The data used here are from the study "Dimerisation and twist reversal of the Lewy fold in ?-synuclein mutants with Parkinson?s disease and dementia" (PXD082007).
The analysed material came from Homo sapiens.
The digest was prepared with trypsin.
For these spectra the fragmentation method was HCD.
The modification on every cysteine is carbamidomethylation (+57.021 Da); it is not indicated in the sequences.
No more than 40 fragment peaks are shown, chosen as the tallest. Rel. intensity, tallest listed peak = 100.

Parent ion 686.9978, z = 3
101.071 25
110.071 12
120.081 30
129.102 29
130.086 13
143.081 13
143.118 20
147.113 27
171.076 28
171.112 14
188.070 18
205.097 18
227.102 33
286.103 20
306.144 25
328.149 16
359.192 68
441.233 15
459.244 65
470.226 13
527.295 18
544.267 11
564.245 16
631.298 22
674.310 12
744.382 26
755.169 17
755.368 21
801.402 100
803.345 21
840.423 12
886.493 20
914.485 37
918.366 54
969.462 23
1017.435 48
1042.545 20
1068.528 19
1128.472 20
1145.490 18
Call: NRCLSIGIQVDDAEEPDK
ID confidence: 99%
Mods: only the fixed ones
Chemical formula: C84H139N25O33S
Error: +1.4 ppm
Bonds covered: 10 of 17
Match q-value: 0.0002
Taxon: Homo sapiens
Neutral mass: 2057.972 Da
Peak identities: 101.071 = Q immonium, 129.102 = y1-18, 130.086 = y1-17, 143.118 = int(IG-28), 147.113 = y1, 171.112 = int(IG), 227.102 = int(EP), 359.192 = y3, 470.226 = y4-18, 544.267 = b4, 564.245 = y10-18(2+), 631.298 = b5, 744.382 = b6, 801.402 = b7, 803.345 = y7, 886.493 = a8, 914.485 = b8, 918.366 = y8, 1017.435 = y9, 1042.545 = b9, 1128.472 = y10-17, 1145.490 = y10